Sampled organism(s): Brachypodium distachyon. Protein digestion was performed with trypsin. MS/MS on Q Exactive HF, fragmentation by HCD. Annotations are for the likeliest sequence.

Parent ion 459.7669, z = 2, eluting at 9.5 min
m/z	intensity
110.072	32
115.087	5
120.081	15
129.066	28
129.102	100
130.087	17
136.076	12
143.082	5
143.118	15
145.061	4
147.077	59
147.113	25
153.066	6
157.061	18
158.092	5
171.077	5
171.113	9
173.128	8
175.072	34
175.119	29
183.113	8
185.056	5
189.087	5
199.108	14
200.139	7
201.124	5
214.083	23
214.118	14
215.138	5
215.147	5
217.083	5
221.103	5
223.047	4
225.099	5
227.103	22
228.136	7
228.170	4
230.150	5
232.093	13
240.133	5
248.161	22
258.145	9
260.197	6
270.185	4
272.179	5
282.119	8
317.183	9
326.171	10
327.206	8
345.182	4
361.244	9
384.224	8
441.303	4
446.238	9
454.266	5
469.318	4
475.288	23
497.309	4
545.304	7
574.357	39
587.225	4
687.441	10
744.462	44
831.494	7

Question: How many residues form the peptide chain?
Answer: A total of 8 residues.

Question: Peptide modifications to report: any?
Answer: No.

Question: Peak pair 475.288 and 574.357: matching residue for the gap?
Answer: Gap of 99.069 observed, consistent with residue mass 99.068 for valine (V).

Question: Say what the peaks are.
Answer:
147.113,y1 +K
260.197,y2 +L
475.288,y4 +TN
574.357,y5 +V
831.494,y7 +EK
217.083,b2 +SE
129.102,y1-H2O
130.087,y1-NH3
189.087,a2
317.183,a3

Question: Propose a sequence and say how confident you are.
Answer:
1. SEKVTNLK 99%

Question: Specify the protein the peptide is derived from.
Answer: NB-ARC domain-containing protein (LOC100832592, I1IMF5), residues 29 to 36.

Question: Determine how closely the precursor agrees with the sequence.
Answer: m/z (calc) = 459.7664; error = +1.1 ppm.

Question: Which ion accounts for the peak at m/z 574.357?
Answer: For m/z 574.357, the assignment is y5: the last 5 residues (VTNLK), charge 1+.